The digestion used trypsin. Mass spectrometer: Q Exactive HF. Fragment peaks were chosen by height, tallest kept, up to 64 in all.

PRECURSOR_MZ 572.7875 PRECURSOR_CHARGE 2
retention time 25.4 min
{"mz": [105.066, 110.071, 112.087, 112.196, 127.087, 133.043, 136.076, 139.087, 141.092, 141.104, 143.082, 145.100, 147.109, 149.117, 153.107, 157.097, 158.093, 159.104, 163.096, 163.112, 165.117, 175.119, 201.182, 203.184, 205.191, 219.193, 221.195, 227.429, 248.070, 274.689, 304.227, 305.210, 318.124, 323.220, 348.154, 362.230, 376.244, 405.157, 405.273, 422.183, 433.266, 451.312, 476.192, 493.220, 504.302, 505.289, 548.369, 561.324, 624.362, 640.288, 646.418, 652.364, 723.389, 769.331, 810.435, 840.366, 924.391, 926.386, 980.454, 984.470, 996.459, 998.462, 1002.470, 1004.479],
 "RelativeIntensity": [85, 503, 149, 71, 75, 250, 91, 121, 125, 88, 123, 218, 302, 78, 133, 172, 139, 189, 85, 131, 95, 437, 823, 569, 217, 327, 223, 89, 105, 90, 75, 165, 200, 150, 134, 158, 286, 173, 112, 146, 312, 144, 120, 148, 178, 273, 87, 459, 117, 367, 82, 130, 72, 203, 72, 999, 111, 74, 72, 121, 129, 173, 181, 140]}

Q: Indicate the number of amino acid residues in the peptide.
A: It has 7 residues.

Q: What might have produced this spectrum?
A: (itraq8)-AEFASC(cam)R
Estimated probability: 99%

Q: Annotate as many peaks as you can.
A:
112.087,imm. R-NH3
133.043,imm. C(cam)
158.093,y(1)-NH3+
175.119,y(1)+
305.210,whole tag
318.124,y(2)-NH3+
348.154,internal-EFA
376.244,b(1)+
405.157,y(3)-NH3+
422.183,y(3)+
476.192,y(4)-NH3+
493.220,y(4)+
505.289,b(2)+
624.362,a(3)+
640.288,y(5)+
652.364,b(3)+
723.389,b(4)+
769.331,y(6)+
810.435,b(5)+

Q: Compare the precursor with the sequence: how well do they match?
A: m/z calculated: 572.7898. Resulting error: -3.9 ppm.